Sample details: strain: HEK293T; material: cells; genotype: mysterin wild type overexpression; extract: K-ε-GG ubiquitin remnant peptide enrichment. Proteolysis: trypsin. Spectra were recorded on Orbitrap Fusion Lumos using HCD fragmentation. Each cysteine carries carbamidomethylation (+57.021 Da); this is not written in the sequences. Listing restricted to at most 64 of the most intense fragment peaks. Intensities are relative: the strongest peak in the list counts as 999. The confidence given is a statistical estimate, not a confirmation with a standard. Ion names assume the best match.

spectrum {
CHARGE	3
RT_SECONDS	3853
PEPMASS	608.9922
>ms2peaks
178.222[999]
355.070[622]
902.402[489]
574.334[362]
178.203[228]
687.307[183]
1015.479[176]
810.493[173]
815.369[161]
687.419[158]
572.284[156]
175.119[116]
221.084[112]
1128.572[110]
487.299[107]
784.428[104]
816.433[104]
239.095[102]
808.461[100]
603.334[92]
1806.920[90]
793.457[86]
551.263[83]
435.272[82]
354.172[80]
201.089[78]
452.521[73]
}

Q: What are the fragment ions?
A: 175.119 (y1 +R), 572.284 (y4 +SFY), 687.307 (y5 +D), 815.369 (y6 +Q), 902.402 (y7 +S), 1015.479 (y8 +L), 1128.572 (y9 +I), 810.493 (b6), 354.172 (b2-NH3), 793.457 (b6-NH3)

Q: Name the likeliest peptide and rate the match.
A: QK[GG]QVVILSQDSFYR
Chance of being right: 99%
Other candidates: none in contention

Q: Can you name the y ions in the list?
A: y1, y4, y5, y6, y7, y8 and y9.

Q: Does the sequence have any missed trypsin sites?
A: None.

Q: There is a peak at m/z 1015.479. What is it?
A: The ion at m/z 1015.479 is y8, corresponding to the last 8 residues (LSQDSFYR), charge 1+.